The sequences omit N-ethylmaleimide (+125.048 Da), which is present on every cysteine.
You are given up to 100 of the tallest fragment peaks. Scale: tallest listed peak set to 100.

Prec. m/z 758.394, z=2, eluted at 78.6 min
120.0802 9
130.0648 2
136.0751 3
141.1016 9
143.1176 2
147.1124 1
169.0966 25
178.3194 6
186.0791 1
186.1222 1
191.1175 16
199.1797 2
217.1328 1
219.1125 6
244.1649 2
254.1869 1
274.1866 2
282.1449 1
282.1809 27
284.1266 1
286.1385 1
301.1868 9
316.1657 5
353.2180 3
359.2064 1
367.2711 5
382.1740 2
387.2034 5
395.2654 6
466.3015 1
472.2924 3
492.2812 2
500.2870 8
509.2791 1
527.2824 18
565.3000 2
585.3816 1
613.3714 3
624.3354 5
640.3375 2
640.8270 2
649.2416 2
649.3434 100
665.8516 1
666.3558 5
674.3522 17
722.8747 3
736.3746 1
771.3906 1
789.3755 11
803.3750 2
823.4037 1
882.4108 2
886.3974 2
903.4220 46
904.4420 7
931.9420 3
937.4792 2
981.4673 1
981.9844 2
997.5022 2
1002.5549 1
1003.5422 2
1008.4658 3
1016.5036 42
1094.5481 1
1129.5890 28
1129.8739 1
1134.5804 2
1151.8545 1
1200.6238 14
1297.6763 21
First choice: AFPALINDFPEGPK
Probability: 99%
Could also be: none close
Mods: none | Molecular formula: C72H106N16O20 | Explained intensity: 84% | Bond coverage: 12 of 13 | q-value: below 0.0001 | Neutral mass: 1514.773 Da | Cleavage: one end was not made by the enzyme
Identified fragments: {"y12(2+)": 649.34, "y8": 903.42, "y9": 1016.50, "y10": 1129.59, "internal-PAL": 282.18, "internal-PA": 169.10, "y12": 1297.68, "y5": 527.28, "y6": 674.35, "a2": 191.12, "y11": 1200.62, "y7": 789.38, "y3": 301.19, "immonium F": 120.08, "internal-PA-CO": 141.10, "b5": 500.29, "b2": 219.11, "internal-PALI": 395.27, "internal-PALIND": 624.34, "b3": 316.17, "b4": 387.20, "a5": 472.29, "y13(2+)": 722.87, "b6": 613.37, "y8-NH3": 886.40, "y2": 244.16, "y10(2+)": 565.30, "y12-H2O(2+)": 640.34, "y12-NH3(2+)": 640.83, "a4": 359.21, "y1": 147.11, "internal-PEG": 284.13}

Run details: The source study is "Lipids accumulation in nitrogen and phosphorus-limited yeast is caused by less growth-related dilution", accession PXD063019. The study's record names Yarrowia lipolytica and Rhodotorula toruloides. Sample conditions: strain: IFO0880; material: cells; method: label-free data-dependent acquisition, Orbitrap Fusion Lumos. Protease used: trypsin. For these spectra the fragmentation method was HCD.